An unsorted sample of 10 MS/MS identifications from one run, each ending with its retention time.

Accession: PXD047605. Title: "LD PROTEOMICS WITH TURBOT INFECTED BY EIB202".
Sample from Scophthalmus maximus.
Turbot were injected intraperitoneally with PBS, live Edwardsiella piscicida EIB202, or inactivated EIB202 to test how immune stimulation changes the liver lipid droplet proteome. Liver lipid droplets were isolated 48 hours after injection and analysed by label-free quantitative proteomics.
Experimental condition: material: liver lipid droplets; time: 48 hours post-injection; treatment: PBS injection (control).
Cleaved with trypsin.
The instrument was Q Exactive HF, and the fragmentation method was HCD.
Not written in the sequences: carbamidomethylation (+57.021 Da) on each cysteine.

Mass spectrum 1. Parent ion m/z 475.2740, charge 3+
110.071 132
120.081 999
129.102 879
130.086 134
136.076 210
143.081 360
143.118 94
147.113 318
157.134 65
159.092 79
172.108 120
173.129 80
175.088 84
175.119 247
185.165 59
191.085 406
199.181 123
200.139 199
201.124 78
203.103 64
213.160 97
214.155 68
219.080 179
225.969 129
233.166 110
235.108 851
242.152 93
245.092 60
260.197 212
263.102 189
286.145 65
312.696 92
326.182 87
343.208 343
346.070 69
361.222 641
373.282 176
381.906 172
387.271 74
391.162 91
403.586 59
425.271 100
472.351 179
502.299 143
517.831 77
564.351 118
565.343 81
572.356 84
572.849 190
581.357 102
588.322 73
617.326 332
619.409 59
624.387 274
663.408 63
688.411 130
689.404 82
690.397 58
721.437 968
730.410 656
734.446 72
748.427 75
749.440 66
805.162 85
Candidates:
1) DFQLAKPPAIPAR - very strong
Fragment assignments:
120.081 immonium F
721.437 y7
235.108 a2
361.222 y7²⁺
343.208 y3
624.387 y6
175.119 y1
200.139 AK internal
572.849 y11-NH3²⁺
263.102 b2
172.108 y3²⁺
581.357 y11²⁺
425.271 y8²⁺
242.152 QL internal
312.696 y6²⁺
391.162 b3
326.182 y3-NH3
214.155 QL-CO internal
245.092 b2-H2O
Retention time: 39.4 min

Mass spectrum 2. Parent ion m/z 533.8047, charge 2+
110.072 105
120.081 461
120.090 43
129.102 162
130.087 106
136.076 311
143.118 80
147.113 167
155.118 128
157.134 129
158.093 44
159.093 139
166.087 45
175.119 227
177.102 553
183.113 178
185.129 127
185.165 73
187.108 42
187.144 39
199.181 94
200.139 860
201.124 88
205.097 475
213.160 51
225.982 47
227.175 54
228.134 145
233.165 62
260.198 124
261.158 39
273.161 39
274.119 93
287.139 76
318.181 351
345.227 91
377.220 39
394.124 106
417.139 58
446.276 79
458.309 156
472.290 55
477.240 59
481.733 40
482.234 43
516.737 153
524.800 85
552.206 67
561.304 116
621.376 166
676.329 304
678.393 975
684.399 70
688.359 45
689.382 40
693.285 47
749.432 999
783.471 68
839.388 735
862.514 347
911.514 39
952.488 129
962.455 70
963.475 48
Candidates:
1) GFLAGYIVAR - very strong
Fragment assignments:
749.432 y7
678.393 y6
177.102 a2
205.097 b2
120.081 immonium F
318.181 b3
862.514 y8
136.076 immonium Y
175.119 y1
621.376 y5
458.309 y4
157.134 LA-CO internal
185.129 LA internal
345.227 y3
524.800 prec-H2O²⁺
185.165 IV-CO internal
233.165 FL-CO internal
213.160 IV internal
158.093 y1-NH3
261.158 FL internal
Retention time: 48.9 min

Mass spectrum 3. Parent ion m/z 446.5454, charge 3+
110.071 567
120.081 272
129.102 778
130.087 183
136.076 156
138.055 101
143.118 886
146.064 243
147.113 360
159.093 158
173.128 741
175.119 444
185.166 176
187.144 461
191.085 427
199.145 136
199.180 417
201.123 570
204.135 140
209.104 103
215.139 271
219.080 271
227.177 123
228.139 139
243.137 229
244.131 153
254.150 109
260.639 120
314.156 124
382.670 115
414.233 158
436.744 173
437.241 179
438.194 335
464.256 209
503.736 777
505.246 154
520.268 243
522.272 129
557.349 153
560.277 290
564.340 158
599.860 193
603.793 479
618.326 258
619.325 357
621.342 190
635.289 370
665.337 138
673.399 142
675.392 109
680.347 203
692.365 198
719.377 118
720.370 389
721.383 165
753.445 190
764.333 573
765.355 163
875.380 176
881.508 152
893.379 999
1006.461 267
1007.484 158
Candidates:
1) MSLIEEDGCKR - very strong
Fragment assignments:
893.379 y7
503.736 y8²⁺
764.333 y6
603.793 y10²⁺
175.119 y1
191.085 a2
635.289 y5
438.194 y7-H2O²⁺
560.277 y9²⁺
219.080 b2
1006.461 y8
520.268 y4
875.380 b8
314.156 b3-H2O
260.639 y4²⁺
382.670 y6²⁺
Retention time: 13.0 min

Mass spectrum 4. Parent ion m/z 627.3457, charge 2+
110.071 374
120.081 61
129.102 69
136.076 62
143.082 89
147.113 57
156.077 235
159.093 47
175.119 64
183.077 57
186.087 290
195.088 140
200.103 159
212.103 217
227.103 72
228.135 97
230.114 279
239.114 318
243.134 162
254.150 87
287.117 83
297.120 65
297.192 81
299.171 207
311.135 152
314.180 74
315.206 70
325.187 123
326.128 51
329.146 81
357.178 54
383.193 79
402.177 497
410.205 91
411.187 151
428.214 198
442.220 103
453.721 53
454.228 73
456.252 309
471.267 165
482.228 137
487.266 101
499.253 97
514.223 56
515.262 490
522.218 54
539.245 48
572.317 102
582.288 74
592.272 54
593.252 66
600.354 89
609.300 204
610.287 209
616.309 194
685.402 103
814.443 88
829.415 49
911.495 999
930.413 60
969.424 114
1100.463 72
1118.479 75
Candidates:
1) AASLPELTPAQR - very strong
Fragment assignments:
911.495 y8
456.252 y8²⁺
230.114 b3
212.103 b3-H2O
471.267 y4
325.187 b4-H2O
685.402 y6
572.317 y5
143.082 b2
814.443 y7
175.119 y1
Retention time: 29.5 min

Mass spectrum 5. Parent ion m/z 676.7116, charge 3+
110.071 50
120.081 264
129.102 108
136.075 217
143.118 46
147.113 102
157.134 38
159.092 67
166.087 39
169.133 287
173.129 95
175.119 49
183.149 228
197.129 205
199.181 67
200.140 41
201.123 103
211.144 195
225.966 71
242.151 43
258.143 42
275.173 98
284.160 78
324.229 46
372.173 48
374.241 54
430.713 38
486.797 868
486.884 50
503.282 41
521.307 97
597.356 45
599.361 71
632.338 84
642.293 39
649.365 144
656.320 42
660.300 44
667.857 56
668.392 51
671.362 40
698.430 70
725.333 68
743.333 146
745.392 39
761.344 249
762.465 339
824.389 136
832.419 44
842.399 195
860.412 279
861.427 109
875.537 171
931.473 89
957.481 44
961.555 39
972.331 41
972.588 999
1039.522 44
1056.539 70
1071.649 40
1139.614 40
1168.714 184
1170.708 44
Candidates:
1) VTTWDTGVPVPLLQFVGAK - very strong
Fragment assignments:
972.588 y9
486.797 y9²⁺
762.465 y7
169.133 VP-CO internal
860.412 b8
120.081 immonium F
761.344 b7
183.149 PL-CO internal
197.129 VP internal
842.399 b8-H2O
211.144 PL internal
1168.714 y11
875.537 y8
743.333 b7-H2O
649.365 y6
129.102 y1-H2O
201.123 b2
147.113 y1
275.173 y3
521.307 y5
173.129 a2
632.338 y6-NH3
284.160 b3-H2O
1056.539 b10
159.092 immonium W
374.241 y4
324.229 PLL internal
957.481 b9
832.419 a8
242.151 LQ internal
258.143 y3-NH3
200.140 y2-H2O
1071.649 y10
Retention time: 82.9 min

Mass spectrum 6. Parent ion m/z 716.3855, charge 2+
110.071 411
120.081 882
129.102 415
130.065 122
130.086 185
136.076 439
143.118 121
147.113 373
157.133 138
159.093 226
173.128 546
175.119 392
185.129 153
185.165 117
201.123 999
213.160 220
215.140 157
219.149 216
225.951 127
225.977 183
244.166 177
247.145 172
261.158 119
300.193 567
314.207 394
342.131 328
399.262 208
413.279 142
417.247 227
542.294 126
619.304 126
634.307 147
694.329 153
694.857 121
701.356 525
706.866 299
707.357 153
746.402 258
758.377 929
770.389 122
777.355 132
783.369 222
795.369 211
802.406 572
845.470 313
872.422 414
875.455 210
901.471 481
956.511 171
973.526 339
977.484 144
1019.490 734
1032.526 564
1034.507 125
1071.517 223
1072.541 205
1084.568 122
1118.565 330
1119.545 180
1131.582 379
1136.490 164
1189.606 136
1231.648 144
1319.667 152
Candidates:
1) SLIVFNPTEQQR - very strong
Fragment assignments:
201.123 b2
758.377 y6
120.081 immonium F
1019.490 y8
173.128 a2
872.422 y7
314.207 b3
175.119 y1
1118.565 y9
1231.648 y10
413.279 b4
Retention time: 43.2 min

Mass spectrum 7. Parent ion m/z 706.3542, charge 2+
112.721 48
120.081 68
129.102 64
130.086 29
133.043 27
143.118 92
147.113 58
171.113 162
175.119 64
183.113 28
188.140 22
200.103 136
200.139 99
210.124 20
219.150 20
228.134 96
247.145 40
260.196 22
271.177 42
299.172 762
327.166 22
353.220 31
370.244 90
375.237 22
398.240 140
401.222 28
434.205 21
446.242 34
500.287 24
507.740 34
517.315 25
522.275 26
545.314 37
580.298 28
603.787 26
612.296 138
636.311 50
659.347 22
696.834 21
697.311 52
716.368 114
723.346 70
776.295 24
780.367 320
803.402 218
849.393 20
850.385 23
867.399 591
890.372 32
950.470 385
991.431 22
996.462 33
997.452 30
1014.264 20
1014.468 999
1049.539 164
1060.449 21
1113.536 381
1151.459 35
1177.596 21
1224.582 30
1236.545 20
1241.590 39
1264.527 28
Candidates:
1) VAQVFSGSNM(+15.99)SIR - very strong
Fragment assignments:
1014.468 y9
299.172 b3
867.399 y8
950.470 y9-CH4SO
1113.536 y10
780.367 y7
803.402 y8-CH4SO
1049.539 y10-CH4SO
171.113 b2
398.240 b4
612.296 y11-H2O²⁺
200.103 AQ internal
716.368 y7-CH4SO
200.139 QV-CO internal
228.134 QV internal
143.118 a2
370.244 a4
723.346 y6
120.081 immonium F
175.119 y1
636.311 y5
271.177 a3
247.145 VF internal
1241.590 y11
545.314 b5
446.242 AQVF internal
507.740 y9²⁺
996.462 y9-H2O
522.275 y4
517.315 a5
375.237 y3
659.347 y6-CH4SO
1177.596 y11-CH4SO
434.205 y8²⁺
849.393 y8-H2O
219.150 VF-CO internal
Retention time: 20.2 min

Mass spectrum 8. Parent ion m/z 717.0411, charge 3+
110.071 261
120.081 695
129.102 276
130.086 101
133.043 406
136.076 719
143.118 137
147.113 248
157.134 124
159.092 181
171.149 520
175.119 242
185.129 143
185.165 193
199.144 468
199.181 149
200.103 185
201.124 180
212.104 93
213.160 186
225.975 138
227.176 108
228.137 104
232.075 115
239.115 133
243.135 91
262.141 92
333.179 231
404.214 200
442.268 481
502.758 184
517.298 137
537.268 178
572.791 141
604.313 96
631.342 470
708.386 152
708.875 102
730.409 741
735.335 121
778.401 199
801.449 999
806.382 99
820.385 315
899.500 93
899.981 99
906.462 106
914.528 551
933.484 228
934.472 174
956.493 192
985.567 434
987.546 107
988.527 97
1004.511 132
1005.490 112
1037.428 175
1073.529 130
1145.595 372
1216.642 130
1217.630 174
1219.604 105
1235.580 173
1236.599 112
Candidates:
1) VVYGGGASEIACALAVNLAADK - strong
Fragment assignments:
801.449 y8
730.409 y7
136.076 immonium Y
914.528 y9
171.149 a2
631.342 y6
199.144 b2
985.567 y10
133.043 immonium C(cam)
1145.595 y11
820.385 b9
129.102 y1-H2O
147.113 y1
333.179 y3
933.484 b10
404.214 y4
1235.580 b13
185.129 IA internal
517.298 y5
1004.511 b11
1216.642 y12
157.134 IA-CO internal
232.075 AC internal
228.137 NL internal
130.086 y1-NH3
604.313 b7
262.141 y2
243.135 EI internal
Retention time: 70.4 min

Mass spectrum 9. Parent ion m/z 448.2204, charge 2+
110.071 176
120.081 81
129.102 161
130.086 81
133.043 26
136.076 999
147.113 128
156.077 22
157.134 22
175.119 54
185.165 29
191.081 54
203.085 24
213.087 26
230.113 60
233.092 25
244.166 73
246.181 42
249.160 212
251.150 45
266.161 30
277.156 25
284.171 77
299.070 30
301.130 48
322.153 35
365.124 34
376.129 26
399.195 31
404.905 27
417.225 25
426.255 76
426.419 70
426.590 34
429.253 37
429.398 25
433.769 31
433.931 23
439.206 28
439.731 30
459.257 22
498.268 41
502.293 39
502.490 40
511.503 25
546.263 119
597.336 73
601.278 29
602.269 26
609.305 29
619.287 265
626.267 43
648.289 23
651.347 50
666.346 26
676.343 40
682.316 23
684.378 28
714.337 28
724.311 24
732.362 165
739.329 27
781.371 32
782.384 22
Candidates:
1) YLCNTPK - very strong
Fragment assignments:
136.076 immonium Y
619.287 y5
249.160 a2
129.102 y1-H2O
147.113 y1
130.086 y1-NH3
244.166 y2
601.278 y5-H2O
376.129 CNT internal
133.043 immonium C(cam)
277.156 b2
459.257 y4
Retention time: 6.6 min

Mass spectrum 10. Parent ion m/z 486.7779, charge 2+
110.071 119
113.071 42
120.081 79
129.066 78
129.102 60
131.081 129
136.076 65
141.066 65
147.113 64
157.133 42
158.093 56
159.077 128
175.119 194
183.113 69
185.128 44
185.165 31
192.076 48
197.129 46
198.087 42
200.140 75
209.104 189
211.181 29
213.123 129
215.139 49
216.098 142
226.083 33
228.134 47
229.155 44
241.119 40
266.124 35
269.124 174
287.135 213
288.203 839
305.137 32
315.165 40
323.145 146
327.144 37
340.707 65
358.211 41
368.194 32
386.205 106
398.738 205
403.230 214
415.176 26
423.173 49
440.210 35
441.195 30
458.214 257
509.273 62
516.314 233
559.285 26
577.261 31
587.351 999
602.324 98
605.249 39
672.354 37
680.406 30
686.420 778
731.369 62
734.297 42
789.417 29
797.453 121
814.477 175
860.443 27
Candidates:
1) ASQVAIDIR - very strong
Fragment assignments:
587.351 y5
288.203 y2
686.420 y6
516.314 y4
403.230 y3
287.135 b3
398.738 y7-H2O²⁺
175.119 y1
814.477 y7
269.124 b3-H2O
216.098 SQ internal
131.081 a2
159.077 b2
797.453 y7-NH3
386.205 b4
200.140 QV-CO internal
141.066 b2-H2O
158.093 y1-NH3
228.134 QV internal
185.128 AI internal
198.087 SQ-H2O internal
157.133 AI-CO internal
358.211 a4
315.165 SQV internal
440.210 b5-NH3
368.194 b4-H2O
Retention time: 21.8 min